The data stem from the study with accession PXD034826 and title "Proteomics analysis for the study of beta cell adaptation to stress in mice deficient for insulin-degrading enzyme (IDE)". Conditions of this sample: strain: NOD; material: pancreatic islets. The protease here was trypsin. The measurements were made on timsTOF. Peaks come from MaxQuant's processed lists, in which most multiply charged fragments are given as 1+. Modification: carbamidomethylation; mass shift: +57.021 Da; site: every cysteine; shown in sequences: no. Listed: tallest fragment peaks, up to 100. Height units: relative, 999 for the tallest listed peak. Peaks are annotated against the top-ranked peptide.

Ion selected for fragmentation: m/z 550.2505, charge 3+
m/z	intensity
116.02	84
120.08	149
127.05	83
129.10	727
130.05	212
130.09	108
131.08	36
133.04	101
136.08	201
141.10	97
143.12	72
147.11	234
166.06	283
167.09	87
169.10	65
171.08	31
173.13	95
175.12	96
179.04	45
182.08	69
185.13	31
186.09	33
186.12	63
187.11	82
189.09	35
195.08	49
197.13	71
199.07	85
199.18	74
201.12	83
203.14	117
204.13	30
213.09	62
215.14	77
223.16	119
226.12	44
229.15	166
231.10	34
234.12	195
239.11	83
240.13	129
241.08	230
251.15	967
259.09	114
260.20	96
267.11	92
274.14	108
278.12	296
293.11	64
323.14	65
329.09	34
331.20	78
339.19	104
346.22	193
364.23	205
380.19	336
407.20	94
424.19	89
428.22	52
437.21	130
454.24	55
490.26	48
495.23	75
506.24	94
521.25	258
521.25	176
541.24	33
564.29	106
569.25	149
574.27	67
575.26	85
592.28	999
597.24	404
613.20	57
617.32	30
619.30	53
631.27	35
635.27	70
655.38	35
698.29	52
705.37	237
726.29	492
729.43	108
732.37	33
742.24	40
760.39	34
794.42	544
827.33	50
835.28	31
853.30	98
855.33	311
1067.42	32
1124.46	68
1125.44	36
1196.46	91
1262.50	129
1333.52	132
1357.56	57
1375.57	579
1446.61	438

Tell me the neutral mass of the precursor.
Computed: 1647.730 Da. Method: (m/z − 1.00728) × 3.

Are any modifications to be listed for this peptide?
No reportable modification.

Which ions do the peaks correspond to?
internal-PATHNA 592.28; b2+ 251.15; b12+ 1375.57; y8+ 794.42; b6+ 726.29; b13+ 1446.61; b5+ 597.24; b3+ 380.19; b7+ 855.33; internal-PATHN 521.25; a5+ 569.25; b4+ 437.21; a2+ 223.16; y2+ 203.14; imm(C(cam)) 133.04; internal-PATH 407.20; internal-ATHN 424.19; y12++ 635.27; b10+ 1124.46; internal-HNA 323.14; b12-H2O+ 1357.56; a6+ 698.29; a7+ 827.33; b11++ 631.27; y2-H2O+ 185.13

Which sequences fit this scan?
1. IHEGCEEPATHNALA, probability 99%

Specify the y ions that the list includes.
y2, y8 and y12.

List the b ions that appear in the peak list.
b2, b3, b4, b5, b6, b7, b10, b11, b12 and b13.

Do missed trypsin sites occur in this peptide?
None present.

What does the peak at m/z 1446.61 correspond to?
The ion at m/z 1446.61 is b13+, corresponding to the first 13 residues (IHEGCEEPATHNA), charge 1+.